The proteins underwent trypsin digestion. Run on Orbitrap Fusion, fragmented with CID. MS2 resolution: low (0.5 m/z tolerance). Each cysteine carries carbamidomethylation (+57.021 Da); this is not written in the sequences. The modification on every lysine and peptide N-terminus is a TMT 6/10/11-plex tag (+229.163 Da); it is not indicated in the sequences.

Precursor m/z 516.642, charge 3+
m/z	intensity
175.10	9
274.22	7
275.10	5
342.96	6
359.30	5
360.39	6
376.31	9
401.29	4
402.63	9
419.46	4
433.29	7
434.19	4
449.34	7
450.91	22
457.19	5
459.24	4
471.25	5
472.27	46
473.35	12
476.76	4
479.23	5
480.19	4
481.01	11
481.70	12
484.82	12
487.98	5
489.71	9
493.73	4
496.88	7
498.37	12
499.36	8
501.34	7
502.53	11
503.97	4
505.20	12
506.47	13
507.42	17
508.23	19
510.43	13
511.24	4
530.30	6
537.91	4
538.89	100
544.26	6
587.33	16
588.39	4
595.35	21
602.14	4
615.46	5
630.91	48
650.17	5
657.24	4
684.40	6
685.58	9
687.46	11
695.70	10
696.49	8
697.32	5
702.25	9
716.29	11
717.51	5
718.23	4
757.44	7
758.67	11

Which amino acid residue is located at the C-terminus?
R (arginine).

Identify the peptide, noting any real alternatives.
RFVSIEDLALR (99%)

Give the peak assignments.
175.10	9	y_1
274.22	7	?
275.10	5	?
342.96	6	?
359.30	5	y_3
360.39	6	?
376.31	9	?
401.29	4	?
402.63	9	?
419.46	4	?
433.29	7	?
434.19	4	?
449.34	7	?
450.91	22	?
457.19	5	?
459.24	4	?
471.25	5	?
472.27	46	y_4
473.35	12	y_4 iso1
476.76	4	?
479.23	5	?
480.19	4	?
481.01	11	?
481.70	12	b_6 2+
484.82	12	?
487.98	5	?
489.71	9	?
493.73	4	?
496.88	7	?
498.37	12	?
499.36	8	?
501.34	7	?
502.53	11	?
503.97	4	?
505.20	12	a_2
506.47	13	?
507.42	17	?
508.23	19	y_9 2+
510.43	13	?
511.24	4	?
530.30	6	?
537.91	4	?
538.89	100	b_7 2+
544.26	6	?
587.33	16	y_5
588.39	4	y_5 iso1
595.35	21	b_8 2+
602.14	4	?
615.46	5	?
630.91	48	b_9 2+
650.17	5	?
657.24	4	?
684.40	6	?
685.58	9	?
687.46	11	b_10 2+
695.70	10	?
696.49	8	?
697.32	5	?
702.25	9	?
716.29	11	y_6
717.51	5	?
718.23	4	?
757.44	7	?
758.67	11	?

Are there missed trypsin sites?
1, namely after R1.